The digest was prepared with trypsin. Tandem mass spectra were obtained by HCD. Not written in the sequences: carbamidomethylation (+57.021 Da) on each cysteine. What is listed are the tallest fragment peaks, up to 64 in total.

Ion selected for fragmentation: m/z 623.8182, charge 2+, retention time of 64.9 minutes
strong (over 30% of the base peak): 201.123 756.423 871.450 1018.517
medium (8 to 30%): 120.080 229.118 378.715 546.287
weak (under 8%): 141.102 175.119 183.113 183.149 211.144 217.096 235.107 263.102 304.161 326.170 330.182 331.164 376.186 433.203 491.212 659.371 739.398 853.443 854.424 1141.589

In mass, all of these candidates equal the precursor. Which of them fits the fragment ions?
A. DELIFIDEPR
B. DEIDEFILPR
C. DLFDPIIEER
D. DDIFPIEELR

C - DLFDPIIEER.

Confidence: confident, 99%
Ions assigned: immonium F = 120.080; y1 = 175.119; internal-PI-CO = 183.149; a2 = 201.123; internal-PI = 211.144; b2 = 229.118; internal-FD-CO = 235.107; internal-FD = 263.102; y2 = 304.161; internal-DPI = 326.170; b3 = 376.186; y6 2+ = 378.715; y3 = 433.203; b4 = 491.212; y4 = 546.287; y5 = 659.371; y6-NH3 = 739.398; y6 = 756.423; y7-H2O = 853.443; y7-NH3 = 854.424; y7 = 871.450; y8 = 1018.517